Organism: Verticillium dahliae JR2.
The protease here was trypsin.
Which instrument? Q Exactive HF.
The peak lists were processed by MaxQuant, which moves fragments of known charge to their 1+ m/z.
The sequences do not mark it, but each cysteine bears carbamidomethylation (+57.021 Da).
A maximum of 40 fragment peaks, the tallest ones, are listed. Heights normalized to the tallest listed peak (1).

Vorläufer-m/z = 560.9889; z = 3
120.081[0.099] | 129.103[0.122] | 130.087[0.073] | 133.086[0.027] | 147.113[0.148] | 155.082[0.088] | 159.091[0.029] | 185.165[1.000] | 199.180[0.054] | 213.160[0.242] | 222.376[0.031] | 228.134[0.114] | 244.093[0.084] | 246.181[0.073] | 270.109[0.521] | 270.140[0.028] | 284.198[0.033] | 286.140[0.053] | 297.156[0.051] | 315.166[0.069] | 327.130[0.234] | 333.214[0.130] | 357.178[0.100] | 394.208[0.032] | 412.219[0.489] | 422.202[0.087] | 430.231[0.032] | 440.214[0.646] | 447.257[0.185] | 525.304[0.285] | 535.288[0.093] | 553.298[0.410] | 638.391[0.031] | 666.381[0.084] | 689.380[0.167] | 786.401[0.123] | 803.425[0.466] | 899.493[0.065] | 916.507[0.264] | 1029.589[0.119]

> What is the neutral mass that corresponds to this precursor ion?
Result 1679.945 Da; calc: (m/z − 1.00728) × 3.

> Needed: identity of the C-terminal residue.
K = lysine.

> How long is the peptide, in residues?
16 amino acid residues.

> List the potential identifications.
LVPGDGLILNELNSVK
Chance of being right: 0.99

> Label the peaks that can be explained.
129.103 → y1-H2O
130.087 → y1-NH3
147.113 → y1
155.082 → int PG
185.165 → a2
213.160 → b2
228.134 → int LN
244.093 → int NE
246.181 → y2
270.109 → int PGD
284.198 → int GLI
286.140 → int DGL
297.156 → int LNS-H2O
315.166 → int LNS
327.130 → int PGDG
333.214 → y3
357.178 → int LNE
430.231 → y4-NH3
440.214 → int PGDGL
447.257 → y4
553.298 → int PGDGLI
689.380 → y6
786.401 → y7-NH3
803.425 → y7
899.493 → y8-NH3
916.507 → y8
1029.589 → y9